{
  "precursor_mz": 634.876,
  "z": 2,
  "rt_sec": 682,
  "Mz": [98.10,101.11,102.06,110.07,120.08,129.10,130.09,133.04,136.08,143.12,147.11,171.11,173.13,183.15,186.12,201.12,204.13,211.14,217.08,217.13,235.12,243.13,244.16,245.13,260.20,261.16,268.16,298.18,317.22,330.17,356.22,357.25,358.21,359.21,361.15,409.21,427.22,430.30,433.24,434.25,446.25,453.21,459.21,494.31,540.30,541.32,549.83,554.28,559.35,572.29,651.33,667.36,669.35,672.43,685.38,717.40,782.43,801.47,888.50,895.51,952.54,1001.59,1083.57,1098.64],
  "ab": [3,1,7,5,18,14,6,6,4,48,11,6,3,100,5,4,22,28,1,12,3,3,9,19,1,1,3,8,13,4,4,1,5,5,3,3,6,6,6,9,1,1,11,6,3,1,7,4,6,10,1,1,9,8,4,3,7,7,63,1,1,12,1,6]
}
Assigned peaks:
147.11  y1
204.13  y2
317.22  y3
430.30  y4
559.35  y5
672.43  y6
801.47  y7
888.50  y8
1001.59  y9
1098.64  y10
549.83  y10^2
171.11  b2
268.16  b3
952.54  b9
129.10  y1-H2O
130.09  y1-NH3
186.12  y2-H2O
143.12  a2
298.18  internal-PIS
330.17  internal-ISE
356.22  internal-LEI
427.22  internal-PISE
459.21  internal-SELE
540.30  internal-PISEL
669.35  internal-PISELE
101.11  imm. K
102.06  imm. E
Proposed sequence: GIPISELEIIGK
P(correct): 0.99
Molecular formula: C58H101N13O18
Theoretical neutral mass: 1267.7388 Da
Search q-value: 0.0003
Order taken from the database: G1-I2

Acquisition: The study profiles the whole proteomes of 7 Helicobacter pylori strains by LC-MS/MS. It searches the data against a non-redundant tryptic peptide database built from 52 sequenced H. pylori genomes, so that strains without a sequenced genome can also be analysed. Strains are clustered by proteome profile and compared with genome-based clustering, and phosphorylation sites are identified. The protease used was trypsin.